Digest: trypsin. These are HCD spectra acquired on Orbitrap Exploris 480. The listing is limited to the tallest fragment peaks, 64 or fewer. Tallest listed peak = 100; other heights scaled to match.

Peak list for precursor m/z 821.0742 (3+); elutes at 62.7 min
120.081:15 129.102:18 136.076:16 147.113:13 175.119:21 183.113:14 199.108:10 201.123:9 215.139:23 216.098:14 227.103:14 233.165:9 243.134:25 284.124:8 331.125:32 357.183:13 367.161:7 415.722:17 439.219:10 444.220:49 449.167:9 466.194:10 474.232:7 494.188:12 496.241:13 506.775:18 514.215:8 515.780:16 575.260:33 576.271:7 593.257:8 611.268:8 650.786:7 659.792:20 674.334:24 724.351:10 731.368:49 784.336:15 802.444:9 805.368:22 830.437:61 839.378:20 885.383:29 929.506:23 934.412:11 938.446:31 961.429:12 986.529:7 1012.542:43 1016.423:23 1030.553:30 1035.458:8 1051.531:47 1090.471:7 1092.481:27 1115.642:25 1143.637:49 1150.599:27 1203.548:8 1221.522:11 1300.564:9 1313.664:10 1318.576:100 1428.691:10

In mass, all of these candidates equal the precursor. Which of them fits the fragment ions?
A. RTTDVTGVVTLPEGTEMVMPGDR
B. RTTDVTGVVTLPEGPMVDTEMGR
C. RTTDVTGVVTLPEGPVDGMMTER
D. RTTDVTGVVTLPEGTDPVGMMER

(A)
b and y ions matched: 19 for A, 16 for B, 16 for C and 17 for D.

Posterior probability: 0.99
Explained peaks: 1318.576 (y_12), 830.437 (b_8), 731.368 (b_7), 444.220 (y_4), 1143.637 (b_11), 1012.542 (b_10-H2O), 575.260 (y_5), 1030.553 (b_10), 1092.481 (y_10), 1115.642 (a_11), 929.506 (b_9), 215.139 (int(TL)), 805.368 (y_7), 175.119 (y_1), 659.792 (y_12++), 506.775 (b_10-H2O++), 415.722 (b_8++), 515.780 (b_10++), 183.113 (int(VT-H2O)), 227.103 (int(PE)), 357.183 (b_7-H2O++), 934.412 (y_8), 1221.522 (y_11), 199.108 (int(PE-CO)), 1300.564 (y_12-H2O), 802.444 (a_8), 201.123 (int(VT)), 514.215 (int(PEGTE)), 284.124 (int(PEG)), 611.268 (y_11++), 1035.458 (y_9), 474.232 (b_4), 650.786 (y_12-H2O++)